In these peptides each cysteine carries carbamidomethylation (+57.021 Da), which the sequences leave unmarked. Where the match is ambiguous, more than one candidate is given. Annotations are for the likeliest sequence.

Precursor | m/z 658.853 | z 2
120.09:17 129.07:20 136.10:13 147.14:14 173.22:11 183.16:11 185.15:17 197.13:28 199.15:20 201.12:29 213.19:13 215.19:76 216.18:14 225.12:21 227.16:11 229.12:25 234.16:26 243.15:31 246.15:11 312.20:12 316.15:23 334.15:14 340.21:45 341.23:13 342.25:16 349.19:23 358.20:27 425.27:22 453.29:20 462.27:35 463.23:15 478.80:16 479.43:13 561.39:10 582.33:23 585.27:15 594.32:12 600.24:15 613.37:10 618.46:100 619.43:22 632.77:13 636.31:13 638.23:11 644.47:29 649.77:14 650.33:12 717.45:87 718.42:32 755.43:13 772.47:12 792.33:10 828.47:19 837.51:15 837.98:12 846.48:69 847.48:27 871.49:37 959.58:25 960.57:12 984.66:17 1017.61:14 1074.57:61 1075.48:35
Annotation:
147.14 → y1
234.16 → y2
349.19 → y3
462.27 → y4
561.39 → y5
618.46 → y6
717.45 → y7
846.48 → y8
959.58 → y9
1074.57 → y10
594.32 → y11(2+)
243.15 → b2
358.20 → b3
600.24 → b5
129.07 → y1-18
828.47 → y8-18
225.12 → b2-18
340.21 → b3-18
453.29 → b4-18
582.33 → b5-18
837.51 → b8-18
215.19 → a2
649.77 → precursor-18(2+)
463.23 → y4 isotope
619.43 → y6 isotope
718.42 → y7 isotope
847.48 → y8 isotope
960.57 → y9 isotope
1075.48 → y10 isotope
Best match: ELDLEVGVLDSK
Match probability: 99%
PTMs: none | Formula: C57H97N13O22 | Calculated mass: 1315.6871 Da | Explained intensity: 62% | Protein: Translation initiation factor 6 (eif6, A9A305) | Position in protein: 86-97 | Organism: Nitrosopumilus maritimus | Precursor neutral mass: 1315.691 Da | Residues the ladder does not order: none

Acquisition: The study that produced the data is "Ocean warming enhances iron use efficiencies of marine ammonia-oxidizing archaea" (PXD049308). The sample was obtained from Nitrosopumilus maritimus SCM1. The proteins underwent trypsin digestion. The spectra were recorded on Orbitrap Fusion. Fragment m/z values are accurate only to about 0.5.